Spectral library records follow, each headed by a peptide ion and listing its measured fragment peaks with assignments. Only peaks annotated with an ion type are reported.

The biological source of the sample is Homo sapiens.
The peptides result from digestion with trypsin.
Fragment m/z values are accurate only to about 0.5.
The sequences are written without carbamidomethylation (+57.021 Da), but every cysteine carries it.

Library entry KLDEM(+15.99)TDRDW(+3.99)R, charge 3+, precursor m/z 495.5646
- 175.11 → 38 [y1+]
- 340.25 → 25 [b3-NH3+]
- 348.22 → 47 [y2-NH3+]
- 357.21 → 58 [b3+]
- 365.22 → 639 [y2+]
- 366.22 → 94 [y2+ isotope]
- 486.05 → 377 [b4+]
- 560.94 → 775 [b9++]
- 565.00 → 204 [y8++]
- 622.45 → 684 [y9++]
- 647.03 → 210 [b10-H2O++]
- 679.05 → 999 [y10++]
- 849.46 → 16 [b7+]
Est. probability: 0.90